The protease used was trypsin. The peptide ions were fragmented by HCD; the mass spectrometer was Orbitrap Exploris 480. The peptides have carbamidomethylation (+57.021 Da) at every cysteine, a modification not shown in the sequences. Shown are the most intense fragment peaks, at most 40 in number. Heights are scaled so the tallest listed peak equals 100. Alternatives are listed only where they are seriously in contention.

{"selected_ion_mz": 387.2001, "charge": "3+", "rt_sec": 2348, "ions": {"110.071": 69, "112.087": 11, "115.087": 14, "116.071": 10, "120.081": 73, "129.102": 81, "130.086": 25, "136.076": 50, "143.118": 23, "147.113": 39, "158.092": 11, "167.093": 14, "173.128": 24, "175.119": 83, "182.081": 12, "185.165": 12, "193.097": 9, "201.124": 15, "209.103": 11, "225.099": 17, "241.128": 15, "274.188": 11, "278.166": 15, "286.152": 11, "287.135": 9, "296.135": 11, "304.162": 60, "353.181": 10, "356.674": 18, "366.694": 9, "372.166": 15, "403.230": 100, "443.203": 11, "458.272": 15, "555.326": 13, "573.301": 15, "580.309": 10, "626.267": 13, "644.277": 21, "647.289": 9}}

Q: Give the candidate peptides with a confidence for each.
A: FSHASNIVER
Chance of being right: 0.99

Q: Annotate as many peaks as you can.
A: 403.230 -> y3, 175.119 -> y1, 120.081 -> imm. F, 110.071 -> imm. H, 304.162 -> y2, 644.277 -> b6, 225.099 -> int(SH), 372.166 -> b3, 626.267 -> b6-H2O, 296.135 -> int(SHA), 443.203 -> b4, 209.103 -> int(HA), 158.092 -> y1-NH3, 112.087 -> imm. R-NH3, 286.152 -> y2-H2O, 287.135 -> y2-NH3

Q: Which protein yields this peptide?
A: Succinate--CoA ligase subunit alpha (GQ588_06380, A0A857DI40), residues 253 to 262.

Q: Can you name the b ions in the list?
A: b3, b4 and b6.

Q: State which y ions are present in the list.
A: y1, y2 and y3.